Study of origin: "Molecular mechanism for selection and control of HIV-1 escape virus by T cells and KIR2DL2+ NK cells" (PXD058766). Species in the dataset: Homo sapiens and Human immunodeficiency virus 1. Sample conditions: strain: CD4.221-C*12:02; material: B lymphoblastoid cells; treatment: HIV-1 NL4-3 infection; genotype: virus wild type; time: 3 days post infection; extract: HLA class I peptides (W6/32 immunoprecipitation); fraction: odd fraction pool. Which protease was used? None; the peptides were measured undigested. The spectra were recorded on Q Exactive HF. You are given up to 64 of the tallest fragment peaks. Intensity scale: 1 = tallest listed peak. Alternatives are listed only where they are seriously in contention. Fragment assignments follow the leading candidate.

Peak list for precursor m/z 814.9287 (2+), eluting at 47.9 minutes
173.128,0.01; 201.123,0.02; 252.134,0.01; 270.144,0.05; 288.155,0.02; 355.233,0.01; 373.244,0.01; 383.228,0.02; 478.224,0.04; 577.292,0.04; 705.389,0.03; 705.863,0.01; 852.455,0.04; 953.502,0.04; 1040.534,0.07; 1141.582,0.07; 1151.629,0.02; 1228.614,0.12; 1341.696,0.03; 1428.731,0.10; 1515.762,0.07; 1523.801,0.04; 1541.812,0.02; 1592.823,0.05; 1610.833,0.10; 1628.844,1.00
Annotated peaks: 173.128 -> a2 | 201.123 -> b2 | 270.144 -> b3-18 | 288.155 -> b3 | 383.228 -> b4-18 | 478.224 -> y4 | 577.292 -> y5 | 705.389 -> y6 | 705.863 -> y13-18^2 | 852.455 -> y7 | 953.502 -> y8 | 1040.534 -> y9 | 1141.582 -> y10 | 1151.629 -> b11 | 1228.614 -> y11 | 1341.696 -> y12 | 1428.731 -> y13 | 1515.762 -> y14 | 1523.801 -> b14 | 1628.844 -> parent
Ranked matches:
1) LSSLSTSTFKVTRDS [secure, 99%]
Modified residues: none
Calculated monoisotopic mass: 1627.8417 Da
Mass error: +0.7 ppm
Matched intensity: 90%
Bond coverage: 12 of 14
Source protein: Cation-independent mannose-6-phosphate receptor (IGF2R, P11717)
Residues: 1817-1831
Taxon: Homo sapiens
Observed mass: 1627.843 Da
Order not fixed by the main ion series: T12-D14